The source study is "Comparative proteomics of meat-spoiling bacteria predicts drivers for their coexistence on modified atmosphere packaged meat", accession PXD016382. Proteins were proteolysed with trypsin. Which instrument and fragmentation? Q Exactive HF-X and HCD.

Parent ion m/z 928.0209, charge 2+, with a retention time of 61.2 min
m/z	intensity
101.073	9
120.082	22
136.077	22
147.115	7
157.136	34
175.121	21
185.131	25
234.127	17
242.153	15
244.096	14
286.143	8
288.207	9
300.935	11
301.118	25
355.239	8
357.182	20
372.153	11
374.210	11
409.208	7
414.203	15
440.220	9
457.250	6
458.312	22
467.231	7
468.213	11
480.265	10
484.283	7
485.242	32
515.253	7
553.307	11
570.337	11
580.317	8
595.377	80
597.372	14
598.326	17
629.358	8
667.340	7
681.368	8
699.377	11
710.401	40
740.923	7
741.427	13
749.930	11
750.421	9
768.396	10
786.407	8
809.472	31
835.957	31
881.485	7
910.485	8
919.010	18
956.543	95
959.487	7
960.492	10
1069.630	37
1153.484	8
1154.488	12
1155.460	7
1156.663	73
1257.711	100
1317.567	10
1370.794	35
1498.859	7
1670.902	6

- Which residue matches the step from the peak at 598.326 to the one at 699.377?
  The match is threonine (T): gap 101.051, residue mass 101.048.

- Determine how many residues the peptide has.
  17 residues long.

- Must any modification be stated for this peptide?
  No modification to report.

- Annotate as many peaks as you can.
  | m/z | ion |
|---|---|
| 175.12 | y1 +R |
| 288.21 | y2 +L |
| 458.31 | y4 +GL |
| 595.38 | y5 +H |
| 710.40 | y6 +D |
| 809.47 | y7 +V |
| 956.54 | y8 +F |
| 1069.63 | y9 +I |
| 1156.66 | y10 +S |
| 1257.71 | y11 +T |
| 629.36 | y11^2 |
| 1370.79 | y12 +L |
| 1498.86 | y13 +Q |
| 749.93 | y13^2 |
| 1670.90 | y15 +GD |
| 835.96 | y15^2 |
| 185.13 | b2 +AI |
| 242.15 | b3 +G |
| 357.18 | b4 +D |
| 485.24 | b5 +Q |
| 598.33 | b6 +L |
| 699.38 | b7 +T |
| 786.41 | b8 +S |
| 740.92 | y13-H2O^2 |
| 467.23 | b5-H2O |
| 468.21 | b5-NH3 |
| 580.32 | b6-H2O |
| 681.37 | b7-H2O |
| 768.40 | b8-H2O |
| 881.49 | b9-H2O |
| 157.14 | a2 |
| 457.25 | a5 |
| 919.01 | precursor-H2O^2 |
| 244.10 | int DQ |
| 286.14 | int IGD |
| 301.12 | int GDQ |
| 414.20 | int IGDQ |
| 101.07 | immonium Q |
| 120.08 | immonium F |

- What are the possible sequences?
  AIGDQLTSIFVDHGLLR - firm